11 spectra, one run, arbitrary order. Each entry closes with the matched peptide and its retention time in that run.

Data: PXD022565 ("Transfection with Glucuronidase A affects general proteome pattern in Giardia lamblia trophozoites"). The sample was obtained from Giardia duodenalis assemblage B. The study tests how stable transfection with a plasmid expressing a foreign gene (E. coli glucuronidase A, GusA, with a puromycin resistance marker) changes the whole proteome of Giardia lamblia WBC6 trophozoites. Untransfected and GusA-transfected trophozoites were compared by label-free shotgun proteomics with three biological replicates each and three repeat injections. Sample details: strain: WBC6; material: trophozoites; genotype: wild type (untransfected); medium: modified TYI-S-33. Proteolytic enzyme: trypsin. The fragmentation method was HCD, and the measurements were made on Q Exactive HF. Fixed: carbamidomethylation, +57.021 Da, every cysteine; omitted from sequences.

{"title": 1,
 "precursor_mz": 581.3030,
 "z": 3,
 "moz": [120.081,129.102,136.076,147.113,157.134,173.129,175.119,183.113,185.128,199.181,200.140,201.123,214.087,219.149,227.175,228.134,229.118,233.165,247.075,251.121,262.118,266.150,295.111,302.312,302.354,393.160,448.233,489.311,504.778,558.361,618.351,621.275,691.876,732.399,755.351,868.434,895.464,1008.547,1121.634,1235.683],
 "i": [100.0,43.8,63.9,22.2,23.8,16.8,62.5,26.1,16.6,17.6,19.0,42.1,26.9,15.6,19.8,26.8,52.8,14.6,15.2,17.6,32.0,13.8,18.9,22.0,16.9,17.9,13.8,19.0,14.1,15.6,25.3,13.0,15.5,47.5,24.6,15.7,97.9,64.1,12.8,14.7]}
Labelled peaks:
* 120.081 = imm. F
* 136.076 = imm. Y
* 175.119 = y_1
* 199.181 = int. LL-CO
* 200.140 = int. NL-CO
* 201.123 = a_2
* 227.175 = int. LL
* 228.134 = int. NL
* 229.118 = b_2
* 247.075 = int. DM
* 262.118 = int. FN
* 393.160 = int. MFN
* 448.233 = y_7++
* 489.311 = y_4
* 504.778 = y_8++
* 618.351 = y_5
* 621.275 = b_5
* 691.876 = y_11++
* 732.399 = y_6
* 895.464 = y_7
* 1008.547 = y_8
* 1121.634 = y_9
* 1235.683 = y_10
Putative peptide: IDMFNLLYNESVKR 99%
RT (min): 49.0

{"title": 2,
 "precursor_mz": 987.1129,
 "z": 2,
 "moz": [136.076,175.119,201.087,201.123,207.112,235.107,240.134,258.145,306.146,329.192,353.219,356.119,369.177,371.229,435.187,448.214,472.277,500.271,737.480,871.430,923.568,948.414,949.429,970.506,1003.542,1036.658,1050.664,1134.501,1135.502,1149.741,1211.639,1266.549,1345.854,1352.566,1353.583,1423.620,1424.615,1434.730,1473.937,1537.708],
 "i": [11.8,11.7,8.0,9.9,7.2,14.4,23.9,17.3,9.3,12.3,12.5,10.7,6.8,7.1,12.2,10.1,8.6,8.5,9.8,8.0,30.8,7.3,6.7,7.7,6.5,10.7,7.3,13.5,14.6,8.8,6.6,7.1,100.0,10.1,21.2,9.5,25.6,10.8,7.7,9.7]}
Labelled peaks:
* 175.119 = y_1
* 201.123 = int. IS
* 240.134 = b_3-H2O
* 258.145 = b_3
* 329.192 = y_3
* 353.219 = b_4-H2O
* 371.229 = b_4
* 472.277 = a_5
* 500.271 = b_5
* 737.480 = y_14++
* 923.568 = y_9
* 1036.658 = y_10
* 1050.664 = b_10
* 1149.741 = y_11
* 1345.854 = y_13
* 1473.937 = y_14
Putative peptide: GISLEKPVLLPVSLVVPGR 99%
RT (min): 54.2

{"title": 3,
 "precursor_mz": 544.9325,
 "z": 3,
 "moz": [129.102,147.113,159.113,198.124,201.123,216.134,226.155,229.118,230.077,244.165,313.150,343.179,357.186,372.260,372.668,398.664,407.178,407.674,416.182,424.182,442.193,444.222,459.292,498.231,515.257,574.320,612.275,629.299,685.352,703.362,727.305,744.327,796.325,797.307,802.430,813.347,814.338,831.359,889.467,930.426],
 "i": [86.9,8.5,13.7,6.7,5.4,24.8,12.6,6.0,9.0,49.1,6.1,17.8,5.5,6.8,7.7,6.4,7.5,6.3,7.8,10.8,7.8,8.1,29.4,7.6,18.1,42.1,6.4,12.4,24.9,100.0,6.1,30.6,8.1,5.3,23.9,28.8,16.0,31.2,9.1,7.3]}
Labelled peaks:
* 129.102 = y_1-H2O
* 147.113 = y_1
* 198.124 = int. SK-H2O
* 201.123 = int. VE-CO
* 216.134 = int. SK
* 226.155 = y_2-H2O
* 229.118 = int. VE
* 230.077 = int. ND
* 244.165 = y_2
* 343.179 = y_6-H2O++
* 357.186 = b_3
* 372.260 = y_3
* 372.668 = b_7++
* 407.178 = b_8-H2O++
* 407.674 = b_8-NH3++
* 416.182 = b_8++
* 444.222 = b_4
* 459.292 = y_4
* 498.231 = b_5-NH3
* 515.257 = b_5
* 574.320 = y_5
* 612.275 = b_6-NH3
* 629.299 = b_6
* 685.352 = y_6-H2O
* 703.362 = y_6
* 727.305 = b_7-NH3
* 744.327 = b_7
* 802.430 = y_7
* 813.347 = b_8-H2O
* 814.338 = b_8-NH3
* 831.359 = b_8
* 889.467 = y_8
* 930.426 = b_9
Putative peptide: KNNSANDSVEDSKPK 99%
RT (min): 11.6

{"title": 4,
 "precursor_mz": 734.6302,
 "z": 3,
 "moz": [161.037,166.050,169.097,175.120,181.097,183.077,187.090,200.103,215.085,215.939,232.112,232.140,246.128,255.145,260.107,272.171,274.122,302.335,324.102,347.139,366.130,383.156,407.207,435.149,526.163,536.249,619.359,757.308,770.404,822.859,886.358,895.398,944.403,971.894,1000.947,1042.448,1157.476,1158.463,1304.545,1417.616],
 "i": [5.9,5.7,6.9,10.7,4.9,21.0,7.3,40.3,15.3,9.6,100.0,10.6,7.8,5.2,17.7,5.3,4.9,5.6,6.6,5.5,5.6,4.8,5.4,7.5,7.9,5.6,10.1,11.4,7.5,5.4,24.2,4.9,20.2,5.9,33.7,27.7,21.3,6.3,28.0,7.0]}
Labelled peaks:
* 175.120 = y_1
* 232.112 = a_2
* 232.140 = y_2
* 246.128 = int. CI-CO
* 260.107 = b_2
* 274.122 = int. CI
* 324.102 = int. YC
* 347.139 = b_3
* 366.130 = int. SDY
* 526.163 = int. SDYC
* 757.308 = y_6
* 886.358 = y_7
* 971.894 = y_16++
* 1042.448 = y_9
* 1157.476 = y_10
* 1304.545 = y_11
* 1417.616 = y_12
Putative peptide: CVSDYCIFDGVECNNHGR 99%
RT (min): 36.0

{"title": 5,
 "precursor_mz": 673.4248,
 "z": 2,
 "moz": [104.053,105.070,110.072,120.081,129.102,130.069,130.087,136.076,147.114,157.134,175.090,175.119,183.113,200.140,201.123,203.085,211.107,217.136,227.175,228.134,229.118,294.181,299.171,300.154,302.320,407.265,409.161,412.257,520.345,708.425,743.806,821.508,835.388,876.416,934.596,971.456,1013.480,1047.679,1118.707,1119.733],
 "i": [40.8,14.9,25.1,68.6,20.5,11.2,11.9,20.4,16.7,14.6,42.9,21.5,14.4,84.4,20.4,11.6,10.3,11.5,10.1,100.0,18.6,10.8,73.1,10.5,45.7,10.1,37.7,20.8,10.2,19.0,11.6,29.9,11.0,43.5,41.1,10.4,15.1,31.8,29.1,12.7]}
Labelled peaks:
* 120.081 = imm. F
* 129.102 = y_1-H2O
* 130.087 = y_1-NH3
* 147.114 = y_1
* 183.113 = int. SL-H2O
* 200.140 = a_2
* 201.123 = int. SL
* 211.107 = b_2-NH3
* 227.175 = int. LI
* 228.134 = b_2
* 294.181 = y_2
* 299.171 = b_3
* 407.265 = y_3
* 412.257 = b_4
* 520.345 = y_4
* 708.425 = y_6
* 821.508 = y_7
* 934.596 = y_8
* 1047.679 = y_9
* 1118.707 = y_10
Putative peptide: NLALILTSLLFK 99%
RT (min): 69.6

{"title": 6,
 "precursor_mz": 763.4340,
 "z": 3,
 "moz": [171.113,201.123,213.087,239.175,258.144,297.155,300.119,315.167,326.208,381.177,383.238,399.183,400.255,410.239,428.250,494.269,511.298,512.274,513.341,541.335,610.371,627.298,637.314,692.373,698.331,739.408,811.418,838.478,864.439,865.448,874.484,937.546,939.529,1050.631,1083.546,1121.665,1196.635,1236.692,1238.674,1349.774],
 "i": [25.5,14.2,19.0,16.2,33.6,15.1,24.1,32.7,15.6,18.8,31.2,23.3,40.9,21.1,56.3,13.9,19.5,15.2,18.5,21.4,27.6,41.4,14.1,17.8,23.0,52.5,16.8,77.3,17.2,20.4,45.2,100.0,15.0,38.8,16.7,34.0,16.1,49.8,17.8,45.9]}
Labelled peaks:
* 171.113 = b_2
* 201.123 = int. IS
* 213.087 = int. PD
* 258.144 = int. GIS
* 300.119 = int. PDS
* 315.167 = int. GISG
* 383.238 = y_3
* 400.255 = a_5
* 410.239 = b_5-H2O
* 428.250 = b_5
* 494.269 = y_4-NH3
* 511.298 = y_4
* 512.274 = int. PDSVL
* 513.341 = a_6
* 541.335 = b_6
* 610.371 = y_5
* 627.298 = int. PDSVLD
* 739.408 = y_6
* 838.478 = y_7
* 874.484 = y_16++
* 937.546 = y_8
* 1050.631 = y_9
* 1121.665 = y_10
* 1236.692 = y_11
* 1238.674 = b_13
* 1349.774 = y_12
Putative peptide: IGISGLPDSVLDAIVVEVQHVK 99%
RT (min): 67.0

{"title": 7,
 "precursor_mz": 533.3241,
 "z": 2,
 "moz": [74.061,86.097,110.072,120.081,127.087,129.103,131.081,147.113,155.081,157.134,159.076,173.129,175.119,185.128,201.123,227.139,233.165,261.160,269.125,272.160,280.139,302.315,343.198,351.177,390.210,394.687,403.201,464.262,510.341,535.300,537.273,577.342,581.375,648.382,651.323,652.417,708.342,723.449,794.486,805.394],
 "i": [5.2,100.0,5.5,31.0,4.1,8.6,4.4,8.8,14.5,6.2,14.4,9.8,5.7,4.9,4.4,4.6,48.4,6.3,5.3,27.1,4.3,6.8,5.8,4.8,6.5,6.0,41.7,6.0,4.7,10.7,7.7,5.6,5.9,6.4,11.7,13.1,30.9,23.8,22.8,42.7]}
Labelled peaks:
* 74.061 = a_1
* 86.097 = imm. L/I
* 110.072 = imm. H
* 129.103 = y_1-H2O
* 131.081 = a_2
* 147.113 = y_1
* 157.134 = int. LA-CO
* 159.076 = b_2
* 185.128 = int. LA
* 272.160 = b_3
* 280.139 = int. AAH
* 343.198 = b_4
* 351.177 = int. AAAH
* 510.341 = y_4
* 581.375 = y_5
* 652.417 = y_6
* 723.449 = y_7
* 794.486 = y_8
Putative peptide: TGLAAAAHILK 99%
Probably mixed in: FIPGNFTNR (2+), giving y_1 175.119, b_2 261.160, y_3 390.210, y_5 651.323, y_6 708.342, y_7 805.394
RT (min): 29.5

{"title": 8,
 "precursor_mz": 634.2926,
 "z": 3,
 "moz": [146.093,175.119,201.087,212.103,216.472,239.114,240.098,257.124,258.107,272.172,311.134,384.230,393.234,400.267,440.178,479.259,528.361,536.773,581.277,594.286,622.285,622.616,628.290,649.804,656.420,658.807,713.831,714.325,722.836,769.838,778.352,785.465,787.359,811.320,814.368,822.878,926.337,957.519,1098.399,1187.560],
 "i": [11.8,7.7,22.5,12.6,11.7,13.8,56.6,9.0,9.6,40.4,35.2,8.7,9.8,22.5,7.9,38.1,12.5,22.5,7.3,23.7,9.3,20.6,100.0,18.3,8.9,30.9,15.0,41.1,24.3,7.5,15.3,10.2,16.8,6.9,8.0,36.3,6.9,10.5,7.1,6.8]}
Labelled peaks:
* 175.119 = y_1
* 201.087 = int. AE
* 239.114 = b_2-H2O
* 240.098 = b_2-NH3
* 257.124 = b_2
* 258.107 = int. EQ
* 272.172 = y_2
* 311.134 = b_3-NH3
* 384.230 = y_6-H2O++
* 393.234 = y_6++
* 400.267 = y_3
* 440.178 = b_4-NH3
* 479.259 = y_8++
* 528.361 = y_4
* 536.773 = y_9++
* 594.286 = y_10++
* 628.290 = precursor-H2O+++
* 649.804 = y_11-H2O++
* 656.420 = y_5
* 658.807 = y_11++
* 713.831 = y_12-H2O++
* 714.325 = y_12-NH3++
* 722.836 = y_12++
* 778.352 = y_13-H2O++
* 785.465 = y_6
* 787.359 = y_13++
* 811.320 = b_7-H2O
* 814.368 = y_14-NH3++
* 822.878 = y_14++
* 957.519 = y_8
* 1098.399 = b_10-H2O
* 1187.560 = y_10
Putative peptide: QQAEQEDDGDEQKKPR 99%
RT (min): 11.5

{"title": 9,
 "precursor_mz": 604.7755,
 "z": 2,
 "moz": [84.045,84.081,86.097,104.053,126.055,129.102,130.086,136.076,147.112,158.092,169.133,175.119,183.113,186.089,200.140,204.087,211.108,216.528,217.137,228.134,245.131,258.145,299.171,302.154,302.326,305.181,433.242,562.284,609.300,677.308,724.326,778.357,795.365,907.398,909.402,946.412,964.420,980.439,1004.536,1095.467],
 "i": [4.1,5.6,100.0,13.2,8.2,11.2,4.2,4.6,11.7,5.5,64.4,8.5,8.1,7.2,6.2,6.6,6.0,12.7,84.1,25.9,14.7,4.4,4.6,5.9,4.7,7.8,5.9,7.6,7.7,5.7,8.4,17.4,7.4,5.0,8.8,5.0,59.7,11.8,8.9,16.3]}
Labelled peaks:
* 84.045 = imm. E-H2O
* 84.081 = imm. K-NH3
* 86.097 = imm. L/I
* 104.053 = imm. M
* 129.102 = y_1-H2O
* 130.086 = y_1-NH3
* 147.112 = y_1
* 200.140 = y_2-H2O
* 217.137 = a_2
* 245.131 = b_2
* 302.154 = b_3
* 305.181 = y_3
* 433.242 = y_4
* 562.284 = y_5
* 677.308 = y_6
* 778.357 = y_7
* 907.398 = y_8
* 946.412 = y_9-H2O
* 964.420 = y_9
* 1095.467 = y_10
Putative peptide: IMGETDEQSAK 99%
Probably mixed in: INANADNGYQK (2+), giving b_2 228.134, b_3 299.171, y_5 609.300, y_6 724.326, y_7 795.365, y_8 909.402, y_9 980.439
RT (min): 14.6

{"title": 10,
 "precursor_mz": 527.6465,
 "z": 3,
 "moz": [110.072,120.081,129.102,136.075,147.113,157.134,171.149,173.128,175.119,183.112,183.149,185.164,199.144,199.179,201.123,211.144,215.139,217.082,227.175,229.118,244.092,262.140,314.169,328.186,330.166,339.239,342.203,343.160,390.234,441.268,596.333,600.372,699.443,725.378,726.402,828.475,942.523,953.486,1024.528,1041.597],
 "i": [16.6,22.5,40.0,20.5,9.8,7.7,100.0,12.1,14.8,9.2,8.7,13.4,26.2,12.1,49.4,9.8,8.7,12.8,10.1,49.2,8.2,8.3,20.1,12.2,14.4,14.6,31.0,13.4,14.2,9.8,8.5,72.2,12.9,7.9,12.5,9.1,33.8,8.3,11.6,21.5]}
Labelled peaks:
* 129.102 = y_1-H2O
* 147.113 = y_1
* 171.149 = a_2
* 183.149 = int. PI-CO
* 199.144 = b_2
* 199.179 = int. LL-CO
* 201.123 = int. DL-CO
* 211.144 = int. PI
* 227.175 = int. LL
* 229.118 = int. DL
* 244.092 = int. NE
* 262.140 = y_2
* 314.169 = b_3
* 328.186 = int. VDL
* 339.239 = int. PIK
* 342.203 = int. DLL
* 343.160 = int. VNE
* 390.234 = y_3
* 441.268 = int. VDLL
* 600.372 = y_5
* 699.443 = y_6
* 828.475 = y_7
* 942.523 = y_8
* 1041.597 = y_9
Putative peptide: VVDLLVNEVPIKDK 99%
RT (min): 39.8

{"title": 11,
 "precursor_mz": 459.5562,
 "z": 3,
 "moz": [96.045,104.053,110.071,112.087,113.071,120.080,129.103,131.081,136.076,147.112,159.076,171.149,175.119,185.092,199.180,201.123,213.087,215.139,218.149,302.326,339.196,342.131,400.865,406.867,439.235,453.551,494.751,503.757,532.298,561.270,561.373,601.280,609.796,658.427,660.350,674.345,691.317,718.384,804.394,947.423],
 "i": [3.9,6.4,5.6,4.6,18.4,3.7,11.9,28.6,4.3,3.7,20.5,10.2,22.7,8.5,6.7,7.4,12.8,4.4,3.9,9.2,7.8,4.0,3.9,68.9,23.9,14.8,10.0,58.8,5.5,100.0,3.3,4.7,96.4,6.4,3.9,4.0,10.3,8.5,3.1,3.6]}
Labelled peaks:
* 112.087 = imm. R-NH3
* 120.080 = imm. F
* 131.081 = a_2
* 159.076 = b_2
* 175.119 = y_1
* 185.092 = int. PD-CO
* 213.087 = int. PD
* 339.196 = y_5++
* 342.131 = int. PDE
* 406.867 = y_10+++
* 439.235 = y_7++
* 453.551 = precursor-H2O+++
* 494.751 = y_8-H2O++
* 503.757 = y_8++
* 532.298 = y_4-NH3
* 561.270 = y_9++
* 601.280 = y_10-NH3++
* 609.796 = y_10++
Putative peptide: GTPDEAEQAFRR 99%
RT (min): 21.3